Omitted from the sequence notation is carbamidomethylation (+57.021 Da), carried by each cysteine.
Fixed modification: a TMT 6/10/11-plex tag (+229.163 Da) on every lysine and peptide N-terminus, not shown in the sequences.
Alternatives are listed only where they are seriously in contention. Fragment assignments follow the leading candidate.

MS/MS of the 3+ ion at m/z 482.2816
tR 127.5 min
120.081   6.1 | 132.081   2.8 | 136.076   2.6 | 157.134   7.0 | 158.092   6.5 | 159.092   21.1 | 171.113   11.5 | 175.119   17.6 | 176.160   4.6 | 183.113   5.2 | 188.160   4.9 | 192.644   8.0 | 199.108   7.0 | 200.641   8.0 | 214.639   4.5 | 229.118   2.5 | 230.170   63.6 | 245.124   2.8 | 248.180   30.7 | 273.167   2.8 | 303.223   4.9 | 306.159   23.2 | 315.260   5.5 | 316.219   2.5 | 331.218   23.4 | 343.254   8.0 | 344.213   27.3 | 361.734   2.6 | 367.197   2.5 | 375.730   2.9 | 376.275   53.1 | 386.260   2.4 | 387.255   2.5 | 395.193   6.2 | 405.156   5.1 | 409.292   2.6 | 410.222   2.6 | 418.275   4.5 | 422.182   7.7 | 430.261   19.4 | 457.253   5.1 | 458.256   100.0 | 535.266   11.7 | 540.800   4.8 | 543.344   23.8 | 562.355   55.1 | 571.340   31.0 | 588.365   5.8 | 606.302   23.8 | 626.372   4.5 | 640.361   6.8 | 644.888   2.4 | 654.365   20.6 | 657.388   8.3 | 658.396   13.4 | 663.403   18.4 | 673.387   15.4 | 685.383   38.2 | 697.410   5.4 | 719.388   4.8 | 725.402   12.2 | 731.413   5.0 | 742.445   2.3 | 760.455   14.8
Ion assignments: y1 (376.275), y2 (562.355), y3 (663.403), y4 (760.455), b1 (344.213), b2 (458.256), b3 (571.340), b4 (685.383), y2-NH3(2+) (273.167), y4-H2O (742.445), a1 (316.219), a2 (430.261), a3 (543.344), a4 (657.388), int PT-CO (171.113), int PT (199.108), imm. W (159.092), intact tag (230.170)
Likeliest peptide: NNLNPTWK
Probability: 0.99
PTMs: only the fixed ones; Chemical formula: C60[13C]8H107N15[15N]2O17; Monoisotopic mass: 1443.8240 Da; Intensity explained: 58%; Cleavages seen: 7 of 7; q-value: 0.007; Protein match: Copine-1 (CPNE1, Q99829); Protein's organism: Homo sapiens; Stretches of unproven order: none
Probable second peptide in the scan: TPPEAIALCSR [z=3] - y1 (175.119), y3 (422.182), y4 (535.266), y5 (606.302), b4 (654.365), y6 (719.388), b5 (725.402)

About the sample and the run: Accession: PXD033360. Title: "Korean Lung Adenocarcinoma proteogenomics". Species: Homo sapiens. Sample conditions: material: lung tissue; clinical group: never-smoker lung adenocarcinoma without EGFR or ALK alteration; extract: tryptic peptides, high-pH reversed-phase fraction, global proteome; fraction: 13. The digest was prepared with trypsin. Precursors were fragmented using HCD; instrument: Q Exactive.